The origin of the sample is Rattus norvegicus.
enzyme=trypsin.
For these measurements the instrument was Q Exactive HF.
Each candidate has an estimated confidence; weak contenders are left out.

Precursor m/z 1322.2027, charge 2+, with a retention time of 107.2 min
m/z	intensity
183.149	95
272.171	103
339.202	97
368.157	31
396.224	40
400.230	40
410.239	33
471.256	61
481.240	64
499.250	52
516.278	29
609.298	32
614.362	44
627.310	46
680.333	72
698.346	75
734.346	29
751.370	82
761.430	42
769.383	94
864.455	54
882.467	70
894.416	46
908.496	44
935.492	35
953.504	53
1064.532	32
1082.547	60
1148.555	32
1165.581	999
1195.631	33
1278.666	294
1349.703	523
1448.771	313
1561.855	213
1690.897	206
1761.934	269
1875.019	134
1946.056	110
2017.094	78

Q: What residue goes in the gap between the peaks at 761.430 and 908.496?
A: gap=147.066; residue=phenylalanine (F); residue mass=147.068

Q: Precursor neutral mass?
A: The neutral mass is 2642.391 Da, from (m/z − 1.00728) × 2.

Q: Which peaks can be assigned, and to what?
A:
m/z 272.171: y2
m/z 400.230: y3
m/z 614.362: y5
m/z 761.430: y6
m/z 908.496: y7
m/z 1165.581: y9
m/z 1278.666: y10
m/z 1349.703: y11
m/z 1448.771: y12
m/z 1561.855: y13
m/z 1690.897: y14
m/z 1761.934: y15
m/z 1875.019: y16
m/z 1946.056: y17
m/z 2017.094: y18
m/z 499.250: b6
m/z 627.310: b7
m/z 698.346: b8
m/z 769.383: b9
m/z 882.467: b10
m/z 953.504: b11
m/z 1082.547: b12
m/z 1195.631: b13
m/z 1148.555: y9-NH3
m/z 368.157: b5-H2O
m/z 481.240: b6-H2O
m/z 609.298: b7-H2O
m/z 680.333: b8-H2O
m/z 751.370: b9-H2O
m/z 864.455: b10-H2O
m/z 935.492: b11-H2O
m/z 1064.532: b12-H2O
m/z 471.256: a6
m/z 339.202: PIQ internal
m/z 396.224: GPIQ internal
m/z 410.239: PIQA internal

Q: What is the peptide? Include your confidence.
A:
- SGSGPIQAALAELVALPC(cam)FFTLQPR - secure